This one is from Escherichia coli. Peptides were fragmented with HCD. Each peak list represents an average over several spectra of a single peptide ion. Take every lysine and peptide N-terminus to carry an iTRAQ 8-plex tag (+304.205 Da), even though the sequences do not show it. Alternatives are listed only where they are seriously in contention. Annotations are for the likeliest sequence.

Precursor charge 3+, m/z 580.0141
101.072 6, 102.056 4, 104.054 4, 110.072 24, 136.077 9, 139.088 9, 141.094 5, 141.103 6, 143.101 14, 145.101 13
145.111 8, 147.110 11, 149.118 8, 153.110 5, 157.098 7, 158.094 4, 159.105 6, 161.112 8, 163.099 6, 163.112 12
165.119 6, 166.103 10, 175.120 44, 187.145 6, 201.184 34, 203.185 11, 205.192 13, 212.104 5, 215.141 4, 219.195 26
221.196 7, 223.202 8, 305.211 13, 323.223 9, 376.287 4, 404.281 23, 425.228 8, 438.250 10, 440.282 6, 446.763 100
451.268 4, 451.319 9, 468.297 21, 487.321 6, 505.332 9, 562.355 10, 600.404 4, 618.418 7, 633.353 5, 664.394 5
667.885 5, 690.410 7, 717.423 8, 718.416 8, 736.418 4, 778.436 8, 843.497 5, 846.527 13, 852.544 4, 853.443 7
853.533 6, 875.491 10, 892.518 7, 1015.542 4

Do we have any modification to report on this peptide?
No, nothing to report.

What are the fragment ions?
158.094 = y1-NH3+ | 175.120 = y1+ | 187.145 = internal-TI-CO | 212.104 = internal-PN | 215.141 = internal-TI | 305.211 = intact tag | 376.287 = a1+ | 404.281 = b1+ | 425.228 = internal-PNGR | 438.250 = y8-NH3++ | 446.763 = y8++ | 451.268 = y4-NH3+ | 468.297 = y4+ | 487.321 = b2-H2O+ | 505.332 = b2+ | 600.404 = b3-H2O+ | 618.418 = b3+ | 664.394 = y6-NH3+ | 667.885 = y12++ | 778.436 = y7-NH3+ | 846.527 = b5+ | 875.491 = y8-NH3+ | 892.518 = y8+

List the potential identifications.
VTIIDPNGRPPVR, very high, 99%

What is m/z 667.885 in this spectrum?
The signal at m/z 667.885 corresponds to y12++, namely the last 12 residues (TIIDPNGRPPVR), charge 2+.

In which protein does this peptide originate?
Intermembrane phospholipid transport system binding protein MlaC (mlaC, P0ADV7), residues 135 to 147.